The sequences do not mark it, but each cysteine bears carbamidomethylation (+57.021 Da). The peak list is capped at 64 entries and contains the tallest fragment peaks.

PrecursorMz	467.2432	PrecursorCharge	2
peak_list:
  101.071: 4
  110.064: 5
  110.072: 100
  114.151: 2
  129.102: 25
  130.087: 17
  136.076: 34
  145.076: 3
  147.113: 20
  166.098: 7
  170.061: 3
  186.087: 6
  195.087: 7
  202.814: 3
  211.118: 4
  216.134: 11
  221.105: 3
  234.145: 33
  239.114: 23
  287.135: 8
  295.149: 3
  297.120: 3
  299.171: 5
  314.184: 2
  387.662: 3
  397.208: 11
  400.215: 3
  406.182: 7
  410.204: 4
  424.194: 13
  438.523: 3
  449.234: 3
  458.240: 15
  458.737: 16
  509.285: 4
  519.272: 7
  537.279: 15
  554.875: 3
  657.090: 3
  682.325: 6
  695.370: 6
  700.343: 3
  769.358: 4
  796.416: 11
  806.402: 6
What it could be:
1) HTGQLYSK, 0.99
Chemical formula: C41H64N12O13 | Calculated monoisotopic mass: 932.4716 Da | Precursor mass error: +0.3 ppm | Intensity explained: 86% | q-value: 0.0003 | Species: Salmo salar
Interpreted peaks:
y1 +K: 147.113
y2 +S: 234.145
y3 +Y: 397.208
y6 +GQL: 695.370
y7 +T: 796.416
b2 +HT: 239.114
b4 +GQ: 424.194
b5 +L: 537.279
b6 +Y: 700.343
y1-H2O: 129.102
y1-NH3: 130.087
y2-H2O: 216.134
b2-H2O: 221.105
b4-H2O: 406.182
b5-H2O: 519.272
b6-H2O: 682.325
b7-H2O: 769.358
a2: 211.118
a5: 509.285
p-H2O²⁺: 458.240
GQ internal: 186.087
TGQ internal: 287.135
GQL internal: 299.171
imm(Q): 101.071
imm(H): 110.072
imm(Y): 136.076
p-H2O²⁺ iso1: 458.737

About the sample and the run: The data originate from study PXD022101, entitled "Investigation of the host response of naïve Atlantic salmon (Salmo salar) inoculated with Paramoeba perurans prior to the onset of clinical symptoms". Sample: Salmo salar. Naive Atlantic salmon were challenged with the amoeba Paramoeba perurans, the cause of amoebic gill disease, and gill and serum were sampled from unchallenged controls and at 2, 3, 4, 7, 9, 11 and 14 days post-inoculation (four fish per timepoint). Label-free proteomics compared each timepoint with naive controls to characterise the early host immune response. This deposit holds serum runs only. Sample conditions: material: blood serum. The peptides come from proteins digested with trypsin. Setup: Q Exactive, HCD.